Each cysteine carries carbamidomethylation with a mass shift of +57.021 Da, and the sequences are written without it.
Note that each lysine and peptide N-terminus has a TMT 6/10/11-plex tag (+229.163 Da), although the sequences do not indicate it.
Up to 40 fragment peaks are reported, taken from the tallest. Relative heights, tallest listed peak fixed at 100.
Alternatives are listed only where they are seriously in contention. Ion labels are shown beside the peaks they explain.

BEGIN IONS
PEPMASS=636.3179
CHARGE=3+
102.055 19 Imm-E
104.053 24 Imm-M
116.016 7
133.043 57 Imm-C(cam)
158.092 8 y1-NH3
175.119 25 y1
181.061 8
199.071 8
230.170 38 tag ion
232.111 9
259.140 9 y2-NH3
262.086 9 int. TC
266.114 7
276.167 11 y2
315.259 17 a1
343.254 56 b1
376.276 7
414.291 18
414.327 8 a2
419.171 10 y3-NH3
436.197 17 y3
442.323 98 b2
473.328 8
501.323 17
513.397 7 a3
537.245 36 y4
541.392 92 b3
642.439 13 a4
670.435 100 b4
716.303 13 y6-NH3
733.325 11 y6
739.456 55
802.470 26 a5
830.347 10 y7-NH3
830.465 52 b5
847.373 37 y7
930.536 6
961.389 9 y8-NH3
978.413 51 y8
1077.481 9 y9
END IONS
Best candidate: LVVECVMNN[-17.0265]VTCTR
Estimated probability: 70%
Precursor neutral mass: 1905.932 Da

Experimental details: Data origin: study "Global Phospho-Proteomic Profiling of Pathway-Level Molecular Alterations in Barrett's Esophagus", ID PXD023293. Species sampled: Homo sapiens. Recorded for this sample: material: esophageal biopsy; multiplexed: Barrett's esophagus, paired adjacent normal and non-Barrett's control biopsies. Protein cleavage by trypsin. Spectrometer: Q Exactive HF-X. These are deconvoluted peaks, so an ion of higher charge, the precursor included, can appear at its 1+ m/z.